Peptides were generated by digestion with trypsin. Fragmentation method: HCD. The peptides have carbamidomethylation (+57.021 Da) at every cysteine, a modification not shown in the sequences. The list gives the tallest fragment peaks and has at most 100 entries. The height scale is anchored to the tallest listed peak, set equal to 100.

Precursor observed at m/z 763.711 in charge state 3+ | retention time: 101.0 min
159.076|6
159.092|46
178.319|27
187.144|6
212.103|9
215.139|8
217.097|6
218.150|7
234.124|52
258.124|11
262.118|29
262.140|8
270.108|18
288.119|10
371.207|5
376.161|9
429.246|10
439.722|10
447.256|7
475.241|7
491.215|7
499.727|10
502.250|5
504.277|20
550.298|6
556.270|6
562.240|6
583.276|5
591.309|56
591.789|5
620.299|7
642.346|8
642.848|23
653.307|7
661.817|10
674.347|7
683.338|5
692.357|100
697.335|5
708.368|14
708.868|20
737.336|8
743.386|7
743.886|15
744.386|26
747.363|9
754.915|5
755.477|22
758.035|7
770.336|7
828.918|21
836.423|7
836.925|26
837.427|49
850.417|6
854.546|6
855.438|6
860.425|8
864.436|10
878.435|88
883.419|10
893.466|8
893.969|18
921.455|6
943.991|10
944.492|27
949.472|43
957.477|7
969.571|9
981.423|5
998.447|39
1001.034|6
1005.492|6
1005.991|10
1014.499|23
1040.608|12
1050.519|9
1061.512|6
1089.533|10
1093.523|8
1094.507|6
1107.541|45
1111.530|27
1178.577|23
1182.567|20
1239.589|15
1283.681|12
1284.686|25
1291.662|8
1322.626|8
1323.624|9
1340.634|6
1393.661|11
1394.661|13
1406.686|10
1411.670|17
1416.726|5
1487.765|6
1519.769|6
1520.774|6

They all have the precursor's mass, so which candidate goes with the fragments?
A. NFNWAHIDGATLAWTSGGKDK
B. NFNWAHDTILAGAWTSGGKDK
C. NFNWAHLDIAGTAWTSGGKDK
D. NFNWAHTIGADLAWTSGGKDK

C, which is NFNWAHLDIAGTAWTSGGKDK.

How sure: 0.90
Interpreted peaks: 159.076 int(GT) | 159.092 Imm-W | 234.124 a_2 | 258.124 int(WA) | 262.118 b_2 | 262.140 y_2 | 376.161 b_3 | 429.246 y_4-H2O | 439.722 y_8 2+ | 447.256 y_4 | 475.241 y_9 2+ | 491.215 b_8-NH3 2+ | 499.727 b_8 2+ | 504.277 y_5 | 556.270 b_9 2+ | 562.240 b_4 | 583.276 b_10-NH3 2+ | 591.309 y_6 | 591.789 b_10 2+ | 620.299 b_11 2+ | 661.817 b_12-H2O 2+ | 674.347 y_7-H2O | 692.357 y_7 | 697.335 b_13-H2O 2+ | 758.035 precursor-NH3 3+ | 770.336 b_6 | 828.918 y_16 2+ | 855.438 y_17-H2O 2+ | 860.425 y_8-H2O | 864.436 y_17 2+ | 878.435 y_8 | 883.419 b_7 | 949.472 y_9 | 957.477 y_18 2+ | 981.423 b_8-NH3 | 998.447 b_8 | 1005.492 b_19-H2O 2+ | 1005.991 b_19-H2O 2+ 13C | 1050.519 y_10 | 1089.533 y_11-H2O | 1093.523 b_9-H2O | 1094.507 b_9-NH3 | 1107.541 y_11 | 1111.530 b_9 | 1178.577 y_12 | 1182.567 b_10 | 1239.589 b_11 | 1291.662 y_13 | 1322.626 b_12-H2O | 1323.624 b_12-H2O 13C | 1340.634 b_12 | 1393.661 b_13-H2O | 1394.661 b_13-H2O 13C | 1406.686 y_14 | 1411.670 b_13 | 1519.769 y_15 | 1520.774 y_15 13C